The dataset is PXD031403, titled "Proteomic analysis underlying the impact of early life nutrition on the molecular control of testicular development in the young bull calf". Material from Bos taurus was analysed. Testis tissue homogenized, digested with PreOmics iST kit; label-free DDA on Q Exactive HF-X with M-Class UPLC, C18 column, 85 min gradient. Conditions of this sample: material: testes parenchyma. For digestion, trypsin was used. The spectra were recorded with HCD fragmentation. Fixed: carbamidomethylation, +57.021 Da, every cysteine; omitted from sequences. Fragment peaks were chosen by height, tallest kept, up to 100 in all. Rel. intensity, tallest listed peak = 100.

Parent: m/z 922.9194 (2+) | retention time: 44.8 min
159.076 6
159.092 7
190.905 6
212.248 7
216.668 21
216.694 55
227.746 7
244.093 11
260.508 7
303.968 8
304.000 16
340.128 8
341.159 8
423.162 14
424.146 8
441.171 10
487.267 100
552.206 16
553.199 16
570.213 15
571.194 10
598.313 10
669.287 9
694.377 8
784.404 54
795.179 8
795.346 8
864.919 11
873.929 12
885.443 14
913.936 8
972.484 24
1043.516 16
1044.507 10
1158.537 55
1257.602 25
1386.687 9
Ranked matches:
#1 ENGGTEVDASTPAEPGWK | 90%
Molecular formula: C78H117N21O31 | Precursor error: +1.0 ppm | Backbone bonds with an ion: 8 of 17 | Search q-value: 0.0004 | Species: Bos taurus | Neutral mass: 1843.824 Da | Residues whose order the peaks leave open: E1-N2, G3-E6, P12-E14, P15-K18
Peak annotations:
487.267 → y4
784.404 → y7
885.443 → y8
972.484 → y9
1043.516 → y10
1158.537 → y11
1257.602 → y12
244.093 → b2
340.128 → b4-H2O
441.171 → b5-H2O
570.213 → b6-H2O
571.194 → b6-NH3
669.287 → b7-H2O
159.076 → internal-GT
341.159 → internal-PGW
159.092 → immonium W